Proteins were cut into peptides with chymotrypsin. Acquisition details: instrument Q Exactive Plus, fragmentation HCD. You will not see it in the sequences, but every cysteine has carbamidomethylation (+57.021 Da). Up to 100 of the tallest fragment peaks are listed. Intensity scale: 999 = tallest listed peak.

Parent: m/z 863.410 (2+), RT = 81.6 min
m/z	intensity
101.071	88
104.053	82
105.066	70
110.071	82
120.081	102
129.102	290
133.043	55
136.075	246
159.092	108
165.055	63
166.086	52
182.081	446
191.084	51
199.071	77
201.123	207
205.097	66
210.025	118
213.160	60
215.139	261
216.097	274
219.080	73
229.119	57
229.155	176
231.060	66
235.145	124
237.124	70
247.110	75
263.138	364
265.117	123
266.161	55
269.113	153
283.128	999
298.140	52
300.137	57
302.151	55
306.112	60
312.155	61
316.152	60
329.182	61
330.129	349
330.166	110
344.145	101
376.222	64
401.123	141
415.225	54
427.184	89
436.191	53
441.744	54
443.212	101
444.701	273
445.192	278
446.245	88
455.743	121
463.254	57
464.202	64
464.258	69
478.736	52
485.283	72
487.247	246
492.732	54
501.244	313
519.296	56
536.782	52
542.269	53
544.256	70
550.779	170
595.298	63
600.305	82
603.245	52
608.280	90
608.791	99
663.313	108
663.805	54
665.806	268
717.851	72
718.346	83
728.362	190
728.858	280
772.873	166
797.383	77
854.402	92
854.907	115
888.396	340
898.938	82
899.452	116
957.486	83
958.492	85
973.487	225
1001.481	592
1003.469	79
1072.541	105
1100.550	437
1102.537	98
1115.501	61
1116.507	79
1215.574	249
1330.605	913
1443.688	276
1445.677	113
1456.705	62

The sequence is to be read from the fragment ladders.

The precursor has m/z 863.410 and charge 2+, which gives a neutral mass of 1724.805 Da.

From the N-terminus, the b series, with one proton (1.007) as its origin:
b2 216.097: +215.090 = a mass that would fit N + T, or Q + S
b3 329.182: +113.085 = L/I
b4 485.283: +156.101 = R
b5 600.305: +115.022 = D
b6 728.362: +128.057 = Q
b7 888.396: +160.034 = C(+57.02)
b8 1001.481: +113.085 = L/I
b9 1100.550: +99.069 = V
b10 1215.574: +115.024 = D
b11 1330.605: +115.031 = D
b12 1443.688: +113.083 = L/I
Final b -> MH+ less water: 264.11 = a mass that would fit T + Y

That gives [215.090]LRDQCLVDDL[264.11]; these steps do not settle the rest. Any L could be I.

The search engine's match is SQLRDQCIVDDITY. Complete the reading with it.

SQ weighs 215.091, for the gap of 215.090.
TY weighs 264.111, for the gap of 264.11.
The whole peptide comes to 1724.804 Da, against 1724.805 measured.

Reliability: high, 99%
Fragment annotation:
182.081	y1
283.128	y2
216.097	b2
329.182	b3
485.283	b4
600.305	b5
728.362	b6
888.396	b7
444.701	b7^2
1001.481	b8
501.244	b8^2
1100.550	b9
550.779	b9^2
1215.574	b10
1330.605	b11
665.806	b11^2
1443.688	b12
772.873	b13^2
265.117	y2-H2O
199.071	b2-NH3
312.155	b3-NH3
436.191	b7-NH3^2
492.732	b8-NH3^2
542.269	b9-NH3^2
973.487	a8
854.402	precursor-H2O^2
201.123	internal DI-CO
213.160	internal IV
215.139	internal IT
229.119	internal DI
231.060	internal DD
330.129	internal VDD
330.166	internal DIT
344.145	internal DDI
443.212	internal IVDD
445.192	internal DDIT
101.071	Imm-Q
133.043	Imm-C(cam)
136.075	Imm-Y
854.907	precursor-H2O^2 M+1